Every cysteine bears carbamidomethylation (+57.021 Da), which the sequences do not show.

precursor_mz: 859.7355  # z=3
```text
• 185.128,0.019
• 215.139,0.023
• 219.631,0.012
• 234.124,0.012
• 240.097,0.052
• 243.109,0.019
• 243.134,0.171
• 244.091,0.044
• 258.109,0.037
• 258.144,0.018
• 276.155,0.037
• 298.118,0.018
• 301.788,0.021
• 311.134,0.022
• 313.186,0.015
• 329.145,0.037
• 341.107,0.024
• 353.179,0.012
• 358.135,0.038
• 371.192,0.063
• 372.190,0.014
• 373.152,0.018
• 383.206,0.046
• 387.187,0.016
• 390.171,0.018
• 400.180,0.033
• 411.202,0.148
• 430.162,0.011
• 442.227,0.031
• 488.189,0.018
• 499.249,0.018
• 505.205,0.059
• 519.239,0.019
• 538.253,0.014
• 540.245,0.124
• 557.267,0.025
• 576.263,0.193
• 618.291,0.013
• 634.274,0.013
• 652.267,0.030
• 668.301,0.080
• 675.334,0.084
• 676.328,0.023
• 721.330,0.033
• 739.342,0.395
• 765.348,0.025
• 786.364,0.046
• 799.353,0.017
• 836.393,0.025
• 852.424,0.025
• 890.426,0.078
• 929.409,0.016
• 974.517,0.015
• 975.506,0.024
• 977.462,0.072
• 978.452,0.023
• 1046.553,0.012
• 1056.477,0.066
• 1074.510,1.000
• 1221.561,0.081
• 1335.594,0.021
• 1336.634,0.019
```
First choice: [Gln->pyro-Glu]-QWLEQALFDQNFPSSQVGNEEK, near certain
PTMs: cyclisation to pyroglutamate on the N-terminus
Monoisotopic mass: 2576.1819 Da
Precursor error: +1.1 ppm
Matched intensity: 89%
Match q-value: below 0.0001
Protein match: Uncharacterized protein (SMACR_08088, A0A8S8ZSH8)
Protein's organism: Sordaria macrospora
Observed mass: 2576.185 Da
Annotation:
276.16 y2
519.24 y4
576.26 y5
675.33 y6
890.43 y8
977.46 y9
1074.51 y10
1221.56 y11
1335.59 y12
298.12 b2
411.20 b3
540.25 b4
668.30 b5
739.34 b6
852.42 b7
258.14 y2-18
387.19 y3-18
786.36 y7-17
1056.48 y10-18
721.33 b6-18
383.21 a3
185.13 AL internal
215.14 LE-28 internal
240.10 EQ-18 internal
243.11 QN internal
243.13 LE internal
244.09 DQ internal
258.11 EQ internal
311.13 EQA-18 internal
313.19 QAL internal
329.15 EQA internal
353.18 LEQ-18 internal
358.14 DQN internal
371.19 LEQ internal
372.19 SQVG internal
400.18 PSSQ internal
442.23 LEQA internal
499.25 PSSQV internal
505.21 FDQN internal
557.27 WLEQ internal

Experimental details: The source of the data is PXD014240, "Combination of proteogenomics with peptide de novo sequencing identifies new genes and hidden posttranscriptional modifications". Sample organism: Sordaria macrospora. The sample: strain: R19027 (wild type); genotype: wild type; genome: PRJNA391581; material: mycelium; time: 7 days; medium: BMM liquid medium; method: trypsin digestion, pH 8. The peptides result from digestion with trypsin.